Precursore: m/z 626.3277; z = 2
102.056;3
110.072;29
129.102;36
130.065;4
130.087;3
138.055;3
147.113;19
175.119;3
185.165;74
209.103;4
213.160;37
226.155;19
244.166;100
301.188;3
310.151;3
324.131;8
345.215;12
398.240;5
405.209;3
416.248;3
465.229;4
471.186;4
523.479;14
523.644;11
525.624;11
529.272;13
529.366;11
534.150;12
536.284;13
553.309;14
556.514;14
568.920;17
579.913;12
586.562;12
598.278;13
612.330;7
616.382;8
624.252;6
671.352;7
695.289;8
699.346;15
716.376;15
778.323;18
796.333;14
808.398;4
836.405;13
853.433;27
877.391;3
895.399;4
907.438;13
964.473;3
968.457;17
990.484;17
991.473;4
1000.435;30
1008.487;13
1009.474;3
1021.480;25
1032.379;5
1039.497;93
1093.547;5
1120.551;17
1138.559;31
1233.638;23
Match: IVADHYHATPK - 99%
Modified residues: none
Elemental formula: C57H86N16O16
Calculated monoisotopic mass: 1250.6408 Da
Precursor mass error: +0.1 ppm
Cleavages seen: 10 of 10
Protein match: Peptidase M20/M25/M40, putative (Tb06.28F21.350, Q581E8)
Residues: 461-471
Order not fixed by the main ion series: none
Peaks accounted for: 110.07 -> immonium H | 129.10 -> y1-H2O | 130.09 -> y1-NH3 | 147.11 -> y1 | 185.17 -> a2 | 209.10 -> internal HA | 213.16 -> b2 | 226.16 -> y2-H2O | 244.17 -> y2 | 310.15 -> internal HAT | 324.13 -> internal ADH | 345.22 -> y3 | 398.24 -> y4-H2O | 416.25 -> y4 | 536.28 -> b5 | 553.31 -> y5 | 671.35 -> a6 | 699.35 -> b6 | 716.38 -> y6 | 836.41 -> b7 | 853.43 -> y7 | 907.44 -> b8 | 968.46 -> y8 | 990.48 -> b9-H2O | 1008.49 -> b9 | 1021.48 -> y9-H2O | 1039.50 -> y9 | 1120.55 -> y10-H2O | 1138.56 -> y10

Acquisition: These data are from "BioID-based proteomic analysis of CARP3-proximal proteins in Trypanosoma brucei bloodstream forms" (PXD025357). The sample was taken from Trypanosoma brucei. Experimental condition: material: cells; time: bloodstream form. The enzyme used for digestion was trypsin. The spectra were recorded on Q Exactive. Peaks come from MaxQuant's processed lists, in which most multiply charged fragments are given as 1+.